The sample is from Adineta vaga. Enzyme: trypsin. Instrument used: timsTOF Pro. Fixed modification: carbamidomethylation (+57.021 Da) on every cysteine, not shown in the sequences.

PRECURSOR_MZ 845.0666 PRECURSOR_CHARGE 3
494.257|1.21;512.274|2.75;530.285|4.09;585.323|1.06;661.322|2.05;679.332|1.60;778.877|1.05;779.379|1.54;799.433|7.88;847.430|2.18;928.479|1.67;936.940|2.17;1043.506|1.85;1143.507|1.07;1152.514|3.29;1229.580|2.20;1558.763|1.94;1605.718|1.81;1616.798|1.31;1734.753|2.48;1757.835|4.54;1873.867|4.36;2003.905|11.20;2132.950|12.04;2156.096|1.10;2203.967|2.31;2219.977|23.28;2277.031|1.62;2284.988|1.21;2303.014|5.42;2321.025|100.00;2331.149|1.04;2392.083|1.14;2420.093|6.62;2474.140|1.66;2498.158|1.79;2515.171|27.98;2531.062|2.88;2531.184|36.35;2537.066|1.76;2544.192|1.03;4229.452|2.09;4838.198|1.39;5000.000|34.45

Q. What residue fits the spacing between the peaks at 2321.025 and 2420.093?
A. A residue mass of 99.068, that of valine (V), matches the observed gap of 99.068.

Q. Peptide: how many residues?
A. Residues: 22.

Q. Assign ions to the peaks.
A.
y7	799.433
y8	928.479
y9	1043.506
y10	1229.580
y13^2+	779.379
y15	1757.835
y16^2+	936.940
y17	2003.905
y18	2132.950
y19	2219.977
y20	2321.025
y21	2420.093
b5	530.285
b6	661.322
b14	1605.718
b15	1734.753
y20-H2O	2303.014
y20-NH3^2+	1152.514
b5-H2O	512.274

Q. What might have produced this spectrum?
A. LVTSEMDAEAEKWDEPQNEIAK - almost certain, 99%

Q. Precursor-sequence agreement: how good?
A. The calculated m/z comes out at 845.0636, for an error of +3.5 ppm.

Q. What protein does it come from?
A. Alpha-catulin (EDS130_LOCUS8838, A0A813YBP7, Adineta ricciae), residues 567 to 588 (not unique: other genes encoding it, 6).

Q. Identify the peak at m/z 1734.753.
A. The peak at m/z 1734.753 is assigned to b15, which represents the first 15 residues (LVTSEMDAEAEKWDE), charge 1+.

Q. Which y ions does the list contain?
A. y7, y8, y9, y10, y13, y15, y16, y17, y18, y19, y20 and y21.